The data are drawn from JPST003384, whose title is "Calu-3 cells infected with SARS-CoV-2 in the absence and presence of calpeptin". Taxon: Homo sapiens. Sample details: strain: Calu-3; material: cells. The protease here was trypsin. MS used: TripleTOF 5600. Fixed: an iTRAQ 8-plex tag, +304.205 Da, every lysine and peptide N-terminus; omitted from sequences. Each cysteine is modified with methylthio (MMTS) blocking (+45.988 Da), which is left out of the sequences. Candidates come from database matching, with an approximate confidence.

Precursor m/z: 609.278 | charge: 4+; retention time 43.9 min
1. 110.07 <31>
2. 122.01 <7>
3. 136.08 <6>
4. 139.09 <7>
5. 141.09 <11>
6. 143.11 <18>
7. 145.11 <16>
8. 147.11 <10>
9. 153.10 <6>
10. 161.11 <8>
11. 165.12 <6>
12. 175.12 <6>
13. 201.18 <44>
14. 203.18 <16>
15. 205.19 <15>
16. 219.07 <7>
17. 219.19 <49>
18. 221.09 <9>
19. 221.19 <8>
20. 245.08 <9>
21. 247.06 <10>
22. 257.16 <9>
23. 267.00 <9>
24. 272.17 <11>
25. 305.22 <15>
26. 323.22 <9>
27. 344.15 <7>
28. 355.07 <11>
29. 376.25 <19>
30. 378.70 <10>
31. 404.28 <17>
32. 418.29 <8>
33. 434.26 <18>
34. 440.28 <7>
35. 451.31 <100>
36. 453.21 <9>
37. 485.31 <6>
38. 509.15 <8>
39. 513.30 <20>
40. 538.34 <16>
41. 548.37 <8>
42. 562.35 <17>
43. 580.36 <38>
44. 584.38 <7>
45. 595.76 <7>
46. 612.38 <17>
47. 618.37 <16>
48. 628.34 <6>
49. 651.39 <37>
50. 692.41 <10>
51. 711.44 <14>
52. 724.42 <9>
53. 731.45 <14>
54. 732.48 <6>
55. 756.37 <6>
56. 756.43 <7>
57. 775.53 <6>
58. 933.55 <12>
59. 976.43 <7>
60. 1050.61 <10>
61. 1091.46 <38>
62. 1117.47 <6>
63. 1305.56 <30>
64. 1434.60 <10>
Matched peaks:
451.31: y(1)
580.36: y(2)
651.39: y(3)
434.26: b(1)
628.34: b(3)
378.70: b(4)^2+
976.43: b(6)
1091.46: b(7)
595.76: b(8)^2+
1305.56: b(9)
1434.60: b(10)
562.35: y(2)-18
110.07: imm. H
Interpretation: EHGQCADVDECSLAEK (0.99)
Modified residues: only the fixed ones; Molecular formula: C84[13C]14H160N26[15N]2O35S4; Matched intensity: 37%; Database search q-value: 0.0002; Protein: Protein disulfide isomerase CRELD2 (CRELD2, Q6UXH1); Location: 284-299; Species: Homo sapiens